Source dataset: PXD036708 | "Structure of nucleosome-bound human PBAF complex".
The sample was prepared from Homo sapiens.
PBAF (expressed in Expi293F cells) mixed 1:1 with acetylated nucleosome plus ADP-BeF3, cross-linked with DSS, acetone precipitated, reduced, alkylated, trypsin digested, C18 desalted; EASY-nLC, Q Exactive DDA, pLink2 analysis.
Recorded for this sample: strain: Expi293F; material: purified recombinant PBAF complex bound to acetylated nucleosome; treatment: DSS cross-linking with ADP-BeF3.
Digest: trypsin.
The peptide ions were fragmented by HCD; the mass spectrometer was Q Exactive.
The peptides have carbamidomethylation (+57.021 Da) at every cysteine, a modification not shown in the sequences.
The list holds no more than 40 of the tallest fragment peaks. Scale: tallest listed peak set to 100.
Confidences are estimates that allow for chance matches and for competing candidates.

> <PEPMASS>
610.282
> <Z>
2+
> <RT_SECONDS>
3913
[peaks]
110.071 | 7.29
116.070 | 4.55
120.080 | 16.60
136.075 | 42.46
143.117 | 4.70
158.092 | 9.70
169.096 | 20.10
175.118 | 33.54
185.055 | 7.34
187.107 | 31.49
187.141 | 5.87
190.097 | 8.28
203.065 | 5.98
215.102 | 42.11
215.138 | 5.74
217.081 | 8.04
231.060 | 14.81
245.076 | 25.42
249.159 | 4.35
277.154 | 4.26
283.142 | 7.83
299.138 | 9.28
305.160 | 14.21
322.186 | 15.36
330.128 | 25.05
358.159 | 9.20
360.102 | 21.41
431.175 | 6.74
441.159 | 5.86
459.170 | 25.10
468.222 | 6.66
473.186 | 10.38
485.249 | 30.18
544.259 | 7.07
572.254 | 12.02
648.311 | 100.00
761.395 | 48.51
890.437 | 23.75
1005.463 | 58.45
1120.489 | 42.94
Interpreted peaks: {"y1 +R": 175.118, "y2 +F": 322.186, "y3 +Y": 485.249, "y4 +Y": 648.311, "y5 +I": 761.395, "y6 +E": 890.437, "y7 +D": 1005.463, "y8 +D": 1120.489, "b2 +VD": 215.102, "b3 +D": 330.128, "b4 +E": 459.170, "b5 +I": 572.254, "y1-NH3": 158.092, "y2-NH3": 305.160, "y3-NH3": 468.222, "b4-H2O": 441.159, "a2": 187.107, "a4": 431.175, "a5": 544.259, "internal-DD-CO": 203.065, "internal-DE-CO": 217.081, "internal-DD": 231.060, "internal-DE": 245.076, "internal-IY-CO": 249.159, "internal-IY": 277.154, "internal-DEI": 358.159, "internal-DDE": 360.102, "internal-DDEI": 473.186, "imm. F": 120.080, "imm. Y": 136.075}
Putative peptide: VDDEIYYFR - secure
Molecular formula: C57H78N12O18
Intensity explained: 90%
Bond coverage: 8 of 8
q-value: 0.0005
Protein match: Protein polybromo-1 (PBRM1, Q86U86)
Location: 1284-1292
Species: Homo sapiens
Specificity: one end was not made by the enzyme
Stretches of unproven order: none